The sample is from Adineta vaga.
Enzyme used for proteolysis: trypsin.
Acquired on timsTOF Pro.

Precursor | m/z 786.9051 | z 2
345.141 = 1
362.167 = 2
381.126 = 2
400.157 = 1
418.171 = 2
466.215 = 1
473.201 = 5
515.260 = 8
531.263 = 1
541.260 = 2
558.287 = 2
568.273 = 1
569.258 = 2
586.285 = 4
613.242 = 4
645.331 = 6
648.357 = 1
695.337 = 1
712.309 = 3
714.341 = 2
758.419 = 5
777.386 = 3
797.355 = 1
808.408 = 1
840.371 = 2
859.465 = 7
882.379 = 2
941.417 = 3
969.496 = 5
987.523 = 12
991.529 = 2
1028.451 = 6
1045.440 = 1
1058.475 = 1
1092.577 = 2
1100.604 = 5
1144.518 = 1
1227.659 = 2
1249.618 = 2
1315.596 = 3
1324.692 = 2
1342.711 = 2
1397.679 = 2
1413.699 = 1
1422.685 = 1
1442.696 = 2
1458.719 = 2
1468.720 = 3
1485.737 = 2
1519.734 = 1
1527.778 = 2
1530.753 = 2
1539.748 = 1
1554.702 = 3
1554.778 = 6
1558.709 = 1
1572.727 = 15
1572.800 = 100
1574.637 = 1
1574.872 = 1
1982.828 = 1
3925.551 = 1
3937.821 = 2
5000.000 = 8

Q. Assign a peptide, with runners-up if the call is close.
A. TENQIQTLQDNLR
Posterior probability: 0.99

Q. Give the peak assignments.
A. 345.141 is b3 | 473.201 is b4 | 558.287 is a5 | 568.273 is b5-H2O | 569.258 is b5-NH3 | 586.285 is b5 | 645.331 is y5 | 714.341 is b6 | 758.419 is y6 | 859.465 is y7 | 987.523 is y8 | 1100.604 is y9 | 1324.692 is y11-H2O | 1342.711 is y11 | 1572.800 is precursor